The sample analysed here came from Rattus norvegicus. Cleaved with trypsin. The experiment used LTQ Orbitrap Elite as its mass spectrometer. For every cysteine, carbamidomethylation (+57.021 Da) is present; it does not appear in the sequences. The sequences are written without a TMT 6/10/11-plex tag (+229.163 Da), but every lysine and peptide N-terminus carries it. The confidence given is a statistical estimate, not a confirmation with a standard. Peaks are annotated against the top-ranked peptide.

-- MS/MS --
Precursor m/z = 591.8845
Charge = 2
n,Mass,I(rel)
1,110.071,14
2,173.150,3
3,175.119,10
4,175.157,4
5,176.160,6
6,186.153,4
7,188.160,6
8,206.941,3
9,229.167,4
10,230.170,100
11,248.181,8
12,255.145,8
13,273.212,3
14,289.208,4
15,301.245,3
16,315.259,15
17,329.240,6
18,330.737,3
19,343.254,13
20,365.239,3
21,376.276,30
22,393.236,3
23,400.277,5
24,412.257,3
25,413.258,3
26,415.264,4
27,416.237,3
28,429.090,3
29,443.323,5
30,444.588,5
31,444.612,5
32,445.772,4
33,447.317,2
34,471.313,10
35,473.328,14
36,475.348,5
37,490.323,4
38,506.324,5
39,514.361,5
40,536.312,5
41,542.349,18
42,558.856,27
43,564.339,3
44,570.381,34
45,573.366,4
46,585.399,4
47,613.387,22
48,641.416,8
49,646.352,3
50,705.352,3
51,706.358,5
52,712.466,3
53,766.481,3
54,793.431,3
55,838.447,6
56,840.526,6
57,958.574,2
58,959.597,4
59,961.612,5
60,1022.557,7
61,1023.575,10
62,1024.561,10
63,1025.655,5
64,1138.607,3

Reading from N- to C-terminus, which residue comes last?
K = lysine.

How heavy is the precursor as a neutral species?
Neutral mass: 1181.754 Da; formula: (m/z − 1.00728) × 2.

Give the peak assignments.
376.276 [y1 +K] | 473.328 [y2 +P] | 570.381 [y3 +P] | 641.416 [y4 +A] | 343.254 [b1 +L] | 400.277 [b2 +G] | 471.313 [b3 +A] | 542.349 [b4 +A] | 613.387 [b5 +A] | 315.259 [a1] | 230.170 [tag ion]

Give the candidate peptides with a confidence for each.
LGAAAPPK [99%]

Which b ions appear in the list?
b1, b2, b3, b4 and b5.

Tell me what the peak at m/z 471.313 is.
For m/z 471.313, the assignment is b3: the first 3 residues (LGA), charge 1+.

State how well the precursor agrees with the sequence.
Taking 591.8842 as the calculated m/z, the error equals +0.6 ppm.